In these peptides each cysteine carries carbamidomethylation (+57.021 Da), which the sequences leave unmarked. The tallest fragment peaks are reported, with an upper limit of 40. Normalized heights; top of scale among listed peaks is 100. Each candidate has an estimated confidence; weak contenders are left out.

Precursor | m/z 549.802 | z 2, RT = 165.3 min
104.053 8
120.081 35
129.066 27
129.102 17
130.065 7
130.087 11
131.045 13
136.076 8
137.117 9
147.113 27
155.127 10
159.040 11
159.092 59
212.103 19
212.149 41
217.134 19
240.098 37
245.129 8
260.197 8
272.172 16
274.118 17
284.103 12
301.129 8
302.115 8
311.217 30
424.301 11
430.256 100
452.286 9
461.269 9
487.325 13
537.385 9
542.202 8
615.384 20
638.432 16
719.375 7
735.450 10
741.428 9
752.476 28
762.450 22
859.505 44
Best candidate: [Gln->pyro-Glu]-QQPFQNLLK
Certainty: 99%
Modified residues: cyclisation to pyroglutamate on the N-terminus; Calculated monoisotopic mass: 1097.5869 Da; Bonds covered: 6 of 8; Precursor neutral mass: 1097.589 Da; Order taken from the database: Q1-Q2, N6-L7
Fragment annotation: y1 147.113; y2 260.197; y4 487.325; y5 615.384; y6 762.450; y7 859.505; y7 2+ 430.256; b2 240.098; y1-H2O 129.102; y1-NH3 130.087; a2 212.103; internal PF-CO 217.134; internal PF 245.129; F immonium 120.081

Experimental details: Organism: Homo sapiens. Recorded for this sample: material: cells; strain: 143B.TK- and its rho0 derivative (mixed); method: SILAC labelling, Q Exactive; silac mix: rho0 cells versus parental 143B.TK- cells. Proteins were subjected to digestion with trypsin. Dissociation method: HCD.